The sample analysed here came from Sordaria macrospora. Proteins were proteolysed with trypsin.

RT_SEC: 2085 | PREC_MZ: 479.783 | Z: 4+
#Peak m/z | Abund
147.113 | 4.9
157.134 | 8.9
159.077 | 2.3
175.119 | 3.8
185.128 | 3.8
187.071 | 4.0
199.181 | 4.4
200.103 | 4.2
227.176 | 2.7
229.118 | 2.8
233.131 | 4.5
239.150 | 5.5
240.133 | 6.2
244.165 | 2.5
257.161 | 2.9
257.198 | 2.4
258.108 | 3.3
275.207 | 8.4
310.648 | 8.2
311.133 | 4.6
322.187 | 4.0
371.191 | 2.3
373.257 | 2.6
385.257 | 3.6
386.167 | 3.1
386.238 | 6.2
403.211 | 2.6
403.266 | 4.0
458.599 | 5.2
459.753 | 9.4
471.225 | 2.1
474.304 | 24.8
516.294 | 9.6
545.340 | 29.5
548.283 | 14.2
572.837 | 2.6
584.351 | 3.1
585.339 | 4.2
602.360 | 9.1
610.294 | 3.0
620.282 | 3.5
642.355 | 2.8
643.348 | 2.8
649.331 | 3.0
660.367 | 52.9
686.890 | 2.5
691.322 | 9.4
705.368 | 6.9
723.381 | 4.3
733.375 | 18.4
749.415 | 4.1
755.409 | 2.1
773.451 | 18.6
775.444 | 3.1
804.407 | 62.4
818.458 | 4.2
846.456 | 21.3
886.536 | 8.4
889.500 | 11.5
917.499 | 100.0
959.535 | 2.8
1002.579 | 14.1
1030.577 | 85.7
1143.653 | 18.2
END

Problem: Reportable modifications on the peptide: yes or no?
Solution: No, none to report.

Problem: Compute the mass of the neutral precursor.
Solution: The expression (m/z − 1.00728) × 4 evaluates to 1915.103 Da.

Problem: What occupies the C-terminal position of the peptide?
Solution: Lysine, symbol K.

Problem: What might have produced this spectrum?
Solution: LAHRPNDLLLLDAAQKK 99%

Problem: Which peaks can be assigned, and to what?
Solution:
147.113	y_1
275.207	y_2
403.266	y_3
474.304	y_4
545.340	y_5
660.367	y_6
773.451	y_7
886.536	y_8
185.128	b_2
322.187	b_3
804.407	b_7
917.499	b_8
1030.577	b_9
1143.653	b_10
257.198	y_2-H2O
385.257	y_3-H2O
386.238	y_3-NH3
642.355	y_6-H2O
157.134	a_2
889.500	a_8
1002.579	a_9
159.077	int DA-CO
187.071	int DA
199.181	int LL-CO
200.103	int AQ
227.176	int LL
229.118	int DL
257.161	int QK
258.108	int DAA
371.191	int LDAA
386.167	int DAAQ
Probably co-isolated: VTNHASILQTVVR (3+), giving y_1 175.119, y_3 373.257, y_5 602.360, b_6 610.294, b_7 723.381